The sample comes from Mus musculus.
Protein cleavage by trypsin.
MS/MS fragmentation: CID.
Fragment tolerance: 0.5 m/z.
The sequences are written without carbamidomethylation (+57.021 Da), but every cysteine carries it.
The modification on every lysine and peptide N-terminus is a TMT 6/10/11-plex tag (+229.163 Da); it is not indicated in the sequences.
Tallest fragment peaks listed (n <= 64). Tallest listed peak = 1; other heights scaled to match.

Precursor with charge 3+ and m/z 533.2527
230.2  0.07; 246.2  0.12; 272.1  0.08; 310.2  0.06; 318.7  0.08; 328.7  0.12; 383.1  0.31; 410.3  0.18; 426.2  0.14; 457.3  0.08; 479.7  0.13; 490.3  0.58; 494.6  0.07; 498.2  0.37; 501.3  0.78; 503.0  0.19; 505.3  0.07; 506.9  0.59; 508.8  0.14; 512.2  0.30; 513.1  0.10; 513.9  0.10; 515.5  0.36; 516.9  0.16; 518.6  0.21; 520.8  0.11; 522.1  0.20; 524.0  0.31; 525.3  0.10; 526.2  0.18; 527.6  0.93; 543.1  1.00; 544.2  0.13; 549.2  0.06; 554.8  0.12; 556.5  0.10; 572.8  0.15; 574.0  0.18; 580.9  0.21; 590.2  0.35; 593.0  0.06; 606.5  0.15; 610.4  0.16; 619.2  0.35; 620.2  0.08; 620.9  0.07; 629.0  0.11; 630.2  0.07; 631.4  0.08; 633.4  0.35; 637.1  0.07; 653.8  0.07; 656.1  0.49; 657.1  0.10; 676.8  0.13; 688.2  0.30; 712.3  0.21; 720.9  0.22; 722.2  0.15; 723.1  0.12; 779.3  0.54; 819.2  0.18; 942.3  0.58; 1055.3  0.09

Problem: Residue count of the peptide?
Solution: Residues: 10.

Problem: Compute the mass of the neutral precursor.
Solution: 1596.736 Da, which is the difference m/z − 1.00728 multiplied by 3.

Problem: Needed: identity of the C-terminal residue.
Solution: Arginine [R].

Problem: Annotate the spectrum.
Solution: {"246.2": "y2", "383.1": "y3", "543.1": "y4", "272.1": "y4^2+", "656.1": "y5", "328.7": "y5^2+", "819.2": "y6", "410.3": "y6^2+", "554.8": "y8^2+", "619.2": "b3", "310.2": "b3^2+", "779.3": "b4", "942.3": "b5", "676.8": "b8^2+", "712.3": "b9^2+", "490.3": "y7^2+ or b2", "544.2": "y4 M+1", "620.2": "b3 M+1", "657.1": "y5 M+1"}

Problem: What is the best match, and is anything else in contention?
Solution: PYECYICHAR (confidence 99%)

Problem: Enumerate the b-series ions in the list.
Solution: b3, b4, b5, b8 and b9.